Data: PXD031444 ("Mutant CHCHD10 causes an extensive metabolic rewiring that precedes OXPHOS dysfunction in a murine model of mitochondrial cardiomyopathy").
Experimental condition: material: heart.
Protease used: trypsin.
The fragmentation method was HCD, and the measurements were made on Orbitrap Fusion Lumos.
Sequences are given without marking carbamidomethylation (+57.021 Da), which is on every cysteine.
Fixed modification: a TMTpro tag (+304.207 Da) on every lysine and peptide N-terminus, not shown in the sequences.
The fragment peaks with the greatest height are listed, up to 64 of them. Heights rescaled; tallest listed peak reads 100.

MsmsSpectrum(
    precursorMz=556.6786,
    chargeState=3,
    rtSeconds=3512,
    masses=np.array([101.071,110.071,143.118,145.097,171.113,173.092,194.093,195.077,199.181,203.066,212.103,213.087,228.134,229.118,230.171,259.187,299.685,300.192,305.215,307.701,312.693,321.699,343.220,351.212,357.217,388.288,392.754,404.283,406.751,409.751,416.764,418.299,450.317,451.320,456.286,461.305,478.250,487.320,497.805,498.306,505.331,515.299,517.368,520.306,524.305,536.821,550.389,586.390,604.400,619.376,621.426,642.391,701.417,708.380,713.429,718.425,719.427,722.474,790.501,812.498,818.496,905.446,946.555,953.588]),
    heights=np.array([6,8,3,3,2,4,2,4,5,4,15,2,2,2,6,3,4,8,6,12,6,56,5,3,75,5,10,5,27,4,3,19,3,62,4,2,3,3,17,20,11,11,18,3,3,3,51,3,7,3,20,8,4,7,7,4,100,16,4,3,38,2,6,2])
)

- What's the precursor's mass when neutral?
  From (m/z − 1.00728) × 3 we get 1667.014 Da.

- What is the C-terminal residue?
  K, lysine.

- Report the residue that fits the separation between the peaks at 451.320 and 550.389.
  The peaks are 99.069 apart, matching valine (V) with residue mass 99.068.

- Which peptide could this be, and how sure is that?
  LVSDVQTAVK, 0.99

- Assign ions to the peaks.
    451.320 y1
  550.389 y2
  621.426 y3
  722.474 y4
  418.299 b1
  517.368 b2
  604.400 b3
  719.427 b4
  818.496 b5
  946.555 b6
  416.764 y5-H2O++
  524.305 y7-NH3++
  586.390 b3-H2O
  701.417 b4-H2O
  790.501 a5
  143.118 int AV-CO
  145.097 int TA-CO
  171.113 int AV
  173.092 int TA
  203.066 int SD
  228.134 int VQ
  101.071 immonium Q
  305.215 cleaved tag

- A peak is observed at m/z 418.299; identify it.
  m/z 418.299, ion b1, the first residue (L), charge 1+.

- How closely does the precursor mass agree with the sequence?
  Expected m/z 556.6778; deviation +1.5 ppm.

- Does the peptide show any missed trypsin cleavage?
  There are none.

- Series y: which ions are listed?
  y1, y2, y3 and y4.